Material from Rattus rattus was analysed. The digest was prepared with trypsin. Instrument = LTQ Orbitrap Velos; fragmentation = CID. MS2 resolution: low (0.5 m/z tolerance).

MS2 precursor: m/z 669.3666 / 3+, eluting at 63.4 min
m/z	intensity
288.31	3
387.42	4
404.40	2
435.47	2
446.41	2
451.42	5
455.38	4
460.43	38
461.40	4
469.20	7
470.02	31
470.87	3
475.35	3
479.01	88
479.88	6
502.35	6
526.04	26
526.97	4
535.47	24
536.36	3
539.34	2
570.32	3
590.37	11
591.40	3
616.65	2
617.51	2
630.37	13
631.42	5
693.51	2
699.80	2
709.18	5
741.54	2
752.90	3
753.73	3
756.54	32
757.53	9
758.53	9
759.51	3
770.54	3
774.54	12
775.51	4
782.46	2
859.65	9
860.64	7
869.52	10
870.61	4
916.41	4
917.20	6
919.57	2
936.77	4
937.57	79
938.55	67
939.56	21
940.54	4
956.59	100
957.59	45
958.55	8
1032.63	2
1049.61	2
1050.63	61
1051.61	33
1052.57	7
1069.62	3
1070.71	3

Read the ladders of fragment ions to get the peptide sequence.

Precursor record: m/z 669.3666 | charge 3+ | neutral mass 2005.078 Da.

y series from the C-terminal end, starting value H2O + H+ (19.018):
y2 288.31: +269.29 = tentatively L/I + R, order unknown
y3 387.42: +99.11 = V
y4 502.35: +114.93 = D
y5 630.37: +128.02 = Q
y6 758.53: +128.16 = Q
y7 859.65: +101.12 = T
y8 956.59: +96.94 = P
y9 1069.62: +113.03 = L/I
Gap from the last y ion to MH+: 936.47 = an open gap

Start at 1.007 (a proton) and follow the b series from the N-terminus:
b1 404.40: +403.39 = V with the terminal +304.21
b2 475.35: +70.95 = A
b3 590.37: +115.02 = D
b5 774.54: +184.17 = tentatively A + L/I, or P + S, order unknown
b6 937.57: +163.03 = Y
b7 1050.63: +113.06 = L/I

Combined: [+304.2054]-VAD<184.17>YLPTQQDV<269.29>. These steps give only the mass of each gap. Each L may be isoleucine.

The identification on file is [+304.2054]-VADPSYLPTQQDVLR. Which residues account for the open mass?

184.17: PS, 184.085 by calculation
269.29: LR, 269.185 by calculation
Total: 2005.079 Da calculated, 2005.078 Da from the precursor.

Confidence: very high
Marked peaks:
288.31 → y2
387.42 → y3
502.35 → y4
630.37 → y5
758.53 → y6
859.65 → y7
956.59 → y8
479.01 → y8++
1069.62 → y9
535.47 → y9++
709.18 → y12++
404.40 → b1
475.35 → b2
590.37 → b3
774.54 → b5
937.57 → b6
1050.63 → b7
526.04 → b7++
756.54 → b5-H2O
919.57 → b6-H2O
1032.63 → b7-H2O
591.40 → b3 13C
631.42 → y5 13C
757.53 → b5-H2O 13C
759.51 → y6 13C
775.51 → b5 13C
957.59 → y8 13C
1051.61 → b7 13C
1070.71 → y9 13C